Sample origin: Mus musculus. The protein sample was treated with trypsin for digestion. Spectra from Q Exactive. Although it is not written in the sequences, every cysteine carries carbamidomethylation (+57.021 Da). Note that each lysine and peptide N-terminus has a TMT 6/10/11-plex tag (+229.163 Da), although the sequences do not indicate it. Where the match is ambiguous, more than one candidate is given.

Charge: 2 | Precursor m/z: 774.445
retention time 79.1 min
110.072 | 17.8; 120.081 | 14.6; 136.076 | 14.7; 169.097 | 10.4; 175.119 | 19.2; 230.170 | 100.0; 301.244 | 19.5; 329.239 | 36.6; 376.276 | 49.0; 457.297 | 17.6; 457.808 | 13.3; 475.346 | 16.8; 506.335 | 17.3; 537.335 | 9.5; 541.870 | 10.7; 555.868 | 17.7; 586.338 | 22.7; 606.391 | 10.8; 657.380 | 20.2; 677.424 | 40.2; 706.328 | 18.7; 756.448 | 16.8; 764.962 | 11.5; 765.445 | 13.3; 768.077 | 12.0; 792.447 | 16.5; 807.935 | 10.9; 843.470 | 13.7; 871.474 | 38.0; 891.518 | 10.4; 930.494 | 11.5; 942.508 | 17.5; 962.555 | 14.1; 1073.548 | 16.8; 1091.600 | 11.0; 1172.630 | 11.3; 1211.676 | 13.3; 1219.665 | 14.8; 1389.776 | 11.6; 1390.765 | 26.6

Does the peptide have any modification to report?
No, nothing to report.

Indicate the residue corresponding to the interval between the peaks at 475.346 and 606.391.
Difference 131.045, in line with methionine (M) (residue mass 131.040).

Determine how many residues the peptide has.
The peptide is 10 residues long.

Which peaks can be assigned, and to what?
230.17 cleaved tag, 301.24 a1, 329.24 b1, 376.28 y1, 457.30 b2, 475.35 y2, 586.34 b3, 606.39 y3, 657.38 b4, 677.42 y4, 756.45 b5, 765.45 precursor-H2O++, 792.45 y5, 871.47 b6, 891.52 y6, 942.51 b7, 962.56 y7, 1073.55 b8, 1091.60 y8, 1172.63 b9, 1219.67 y9

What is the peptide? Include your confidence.
VQEAVDAMVK
Certainty: high